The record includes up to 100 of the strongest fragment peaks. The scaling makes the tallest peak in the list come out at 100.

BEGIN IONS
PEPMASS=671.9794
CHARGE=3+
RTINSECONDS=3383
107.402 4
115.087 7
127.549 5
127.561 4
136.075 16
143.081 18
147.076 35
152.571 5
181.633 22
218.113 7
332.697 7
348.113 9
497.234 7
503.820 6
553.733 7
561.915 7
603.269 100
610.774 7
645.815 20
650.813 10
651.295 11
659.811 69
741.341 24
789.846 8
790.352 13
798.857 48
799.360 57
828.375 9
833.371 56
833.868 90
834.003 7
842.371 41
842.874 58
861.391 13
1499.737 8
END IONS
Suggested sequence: VGGTNHSHATQDLYDSIAAG
Estimated probability: 90%
Calculated mass: 2012.9188 Da
Share of listed intensity explained: 84%
Bond coverage: 9 of 19
Observed mass: 2012.916 Da
Peak labels:
y2 +AG	147.08
y3 +A	218.11
b8	790.35
b9 +A	861.39
b12^2 +TQD	603.27
b13^2 +L	659.81
b14^2 +Y	741.34
b15^2 +D	798.86
b16^2 +S	842.37
b13-18^2	650.81
b13-17^2	651.30
b15-18^2	789.85
b16-18^2	833.37
b16-17^2	833.87
int(AA-28)	115.09
int(AA)	143.08
immonium Y	136.08
b15^2 M+1	799.36
b16^2 M+1	842.87

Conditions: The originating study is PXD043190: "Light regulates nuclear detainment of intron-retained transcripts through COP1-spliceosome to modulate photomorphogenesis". Species: Arabidopsis thaliana. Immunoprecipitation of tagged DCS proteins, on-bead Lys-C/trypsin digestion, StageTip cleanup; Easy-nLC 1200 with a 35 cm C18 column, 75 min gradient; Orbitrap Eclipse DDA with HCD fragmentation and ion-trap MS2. Experimental condition: genotype: DCS1 overexpression (YFP tag); treatment: immunoprecipitation bait DCS1 (YFP tag). enzyme=trypsin. Fragmentation mode: HCD.